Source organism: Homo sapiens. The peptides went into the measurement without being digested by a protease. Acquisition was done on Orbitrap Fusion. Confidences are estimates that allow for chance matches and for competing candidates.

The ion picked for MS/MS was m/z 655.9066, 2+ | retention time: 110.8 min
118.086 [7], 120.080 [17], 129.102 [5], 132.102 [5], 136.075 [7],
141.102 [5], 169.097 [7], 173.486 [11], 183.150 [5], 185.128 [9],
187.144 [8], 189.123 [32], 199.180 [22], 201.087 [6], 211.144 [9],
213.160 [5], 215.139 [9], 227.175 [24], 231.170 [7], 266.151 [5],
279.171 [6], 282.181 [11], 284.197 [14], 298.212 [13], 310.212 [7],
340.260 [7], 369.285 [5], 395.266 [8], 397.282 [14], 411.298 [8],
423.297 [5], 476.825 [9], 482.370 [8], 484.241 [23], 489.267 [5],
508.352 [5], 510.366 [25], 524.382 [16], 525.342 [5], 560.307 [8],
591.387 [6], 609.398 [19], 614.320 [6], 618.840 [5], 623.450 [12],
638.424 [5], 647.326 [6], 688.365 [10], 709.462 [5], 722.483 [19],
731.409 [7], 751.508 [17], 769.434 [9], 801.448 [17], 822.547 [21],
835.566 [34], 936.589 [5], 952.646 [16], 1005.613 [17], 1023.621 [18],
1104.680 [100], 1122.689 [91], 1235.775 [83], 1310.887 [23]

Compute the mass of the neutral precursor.
It comes to 1309.799 Da, via (m/z − 1.00728) × 2.

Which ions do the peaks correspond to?
189.123 y2 +LG
489.267 y6
560.307 y7 +A
688.365 y8 +Q
801.448 y9 +L
227.175 b2 +LL
340.260 b3 +L
397.282 b4 +G
510.366 b5 +L
623.450 b6 +L
751.508 b7 +Q
822.547 b8 +A
936.589 b10 +GG
1023.621 b11 +S
1122.689 b12 +V
1235.775 b13 +L
1005.613 b11-18
1104.680 b12-18
199.180 a2
369.285 a4
482.370 a5
213.160 int. VL
284.197 int. LLG

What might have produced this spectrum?
LLLGLLQAGGSVLG [confident, 99%]

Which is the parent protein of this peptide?
Lanosterol 14-alpha demethylase (CYP51A1, Q16850), residues 8 to 21.

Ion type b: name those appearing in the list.
b2, b3, b4, b5, b6, b7, b8, b10, b11, b12 and b13.

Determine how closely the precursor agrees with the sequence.
Calculated m/z 655.9057 implies an error of +1.3 ppm.

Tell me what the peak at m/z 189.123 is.
The signal at m/z 189.123 is annotated y2: the last 2 residues (LG), charge 1+.